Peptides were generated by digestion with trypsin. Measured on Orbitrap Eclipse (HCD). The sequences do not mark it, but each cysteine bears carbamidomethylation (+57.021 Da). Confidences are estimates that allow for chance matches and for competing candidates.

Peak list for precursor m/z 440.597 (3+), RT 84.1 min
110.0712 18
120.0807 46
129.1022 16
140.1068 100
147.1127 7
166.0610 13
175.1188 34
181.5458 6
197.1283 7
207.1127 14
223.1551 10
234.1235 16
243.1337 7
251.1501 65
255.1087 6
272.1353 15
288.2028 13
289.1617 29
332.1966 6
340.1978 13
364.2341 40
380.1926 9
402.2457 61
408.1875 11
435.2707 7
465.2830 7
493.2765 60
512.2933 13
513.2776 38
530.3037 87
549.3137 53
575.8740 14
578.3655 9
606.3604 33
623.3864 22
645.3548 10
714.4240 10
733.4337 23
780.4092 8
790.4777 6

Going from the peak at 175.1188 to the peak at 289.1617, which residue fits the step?
The step is 114.0429; asparagine (N) has residue mass 114.0429 and matches it.

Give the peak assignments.
110.07 = imm(H), 175.12 = y1, 223.16 = a2, 243.13 = internal LE, 251.15 = b2, 272.14 = y2-NH3, 289.16 = y2, 364.23 = b3, 380.19 = internal HLE, 402.25 = y3, 465.28 = a4, 493.28 = b4, 512.29 = y4-H2O, 513.28 = y4-NH3, 530.30 = y4, 578.37 = a5, 606.36 = b5, 714.42 = y5, 790.48 = b6

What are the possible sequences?
IHLEIK[Propionyl]QLNR
Chance of being right: 0.90

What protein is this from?
Protein ERGIC-53 (LMAN1, P49257, Homo sapiens), residues 341 to 350.

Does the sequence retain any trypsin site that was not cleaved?
No missed sites.

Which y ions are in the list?
y1, y2, y3, y4 and y5.

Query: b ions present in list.
b2, b3, b4, b5 and b6.